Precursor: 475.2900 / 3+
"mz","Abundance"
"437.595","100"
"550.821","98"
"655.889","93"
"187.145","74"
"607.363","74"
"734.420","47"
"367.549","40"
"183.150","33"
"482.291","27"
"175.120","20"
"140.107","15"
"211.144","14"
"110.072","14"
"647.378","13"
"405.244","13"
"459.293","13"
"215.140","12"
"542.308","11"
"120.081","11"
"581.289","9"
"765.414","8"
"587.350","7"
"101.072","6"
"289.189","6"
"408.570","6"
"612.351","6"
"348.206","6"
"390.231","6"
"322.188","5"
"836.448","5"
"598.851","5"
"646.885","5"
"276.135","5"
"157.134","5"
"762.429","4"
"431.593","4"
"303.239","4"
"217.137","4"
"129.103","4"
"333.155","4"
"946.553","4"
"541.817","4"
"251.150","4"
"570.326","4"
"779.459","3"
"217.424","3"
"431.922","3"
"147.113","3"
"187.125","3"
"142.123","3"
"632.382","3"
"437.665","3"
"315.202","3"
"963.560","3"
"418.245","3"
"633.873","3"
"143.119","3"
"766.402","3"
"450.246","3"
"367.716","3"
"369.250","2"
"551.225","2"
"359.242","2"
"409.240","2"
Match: IPLHK[Propionyl]FTSIRR - 0.90
Elemental formula: C66H110N20O15; Calculated monoisotopic mass: 1422.8460 Da; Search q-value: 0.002; Protein match: Cathepsin D (CTSD, P07339); Residues: 24-34; Protein's organism: Homo sapiens
Fragment ions: 110.072 Imm-H, 120.081 Imm-F, 175.120 y1, 183.150 a2, 211.144 b2, 251.150 internal LH, 322.188 internal HK[Propionyl], 348.206 internal PLH, 367.549 y8+++, 390.231 y6++, 405.244 y9+++, 437.595 y10+++, 482.291 y7++, 541.817 y8-H2O++, 542.308 y8-NH3++, 550.821 y8++, 598.851 y9-NH3++, 607.363 y9++, 632.382 y5, 646.885 y10-H2O++, 647.378 y10-NH3++, 655.889 y10++, 762.429 y6-NH3, 779.459 y6, 946.553 y7-NH3

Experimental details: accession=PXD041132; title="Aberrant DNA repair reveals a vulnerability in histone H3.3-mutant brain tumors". The sample analysed here came from Homo sapiens. Sample conditions: strain: U2OS; material: cells (histone gel bands from total extract). Proteins were cut into peptides with trypsin. Precursors were fragmented using HCD; instrument: Q Exactive HF.